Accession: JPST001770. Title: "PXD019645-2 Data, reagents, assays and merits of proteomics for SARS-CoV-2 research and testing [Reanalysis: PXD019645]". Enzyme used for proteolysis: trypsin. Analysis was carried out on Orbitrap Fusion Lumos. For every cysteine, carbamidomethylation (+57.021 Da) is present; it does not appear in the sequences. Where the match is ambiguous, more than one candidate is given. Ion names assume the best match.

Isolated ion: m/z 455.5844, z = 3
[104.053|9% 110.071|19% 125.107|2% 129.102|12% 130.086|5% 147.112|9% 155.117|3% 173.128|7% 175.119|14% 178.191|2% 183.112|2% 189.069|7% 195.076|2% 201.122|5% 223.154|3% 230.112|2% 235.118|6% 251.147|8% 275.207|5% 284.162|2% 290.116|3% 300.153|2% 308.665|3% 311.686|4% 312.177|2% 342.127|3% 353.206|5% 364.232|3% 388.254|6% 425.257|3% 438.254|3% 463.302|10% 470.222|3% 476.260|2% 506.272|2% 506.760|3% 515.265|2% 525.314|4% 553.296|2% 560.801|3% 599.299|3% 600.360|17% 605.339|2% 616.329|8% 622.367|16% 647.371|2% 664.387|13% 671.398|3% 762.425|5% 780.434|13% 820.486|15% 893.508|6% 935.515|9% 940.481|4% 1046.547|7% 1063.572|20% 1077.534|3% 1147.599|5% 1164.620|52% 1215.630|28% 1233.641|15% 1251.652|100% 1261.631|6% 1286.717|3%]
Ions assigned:
110.07 → imm. H
173.13 → a2
175.12 → y1
183.11 → b2-H2O
201.12 → b2
230.11 → int TQ
284.16 → b3-H2O
312.18 → y2
425.26 → y3
664.39 → y6
820.49 → y7
935.52 → y8
940.48 → b9
1046.55 → y9-NH3
1063.57 → y9
1147.60 → y10-NH3
1164.62 → y10
1233.64 → y11-H2O
1251.65 → y11
Top hit: LSTQDRPAAIHR
Conf.: very strong
PTMs: none | Elemental formula: C57H97N21O18 | Calculated mass: 1363.7320 Da | Backbone bonds with an ion: 9 of 11 | Order not fixed by the main ion series: P7-A9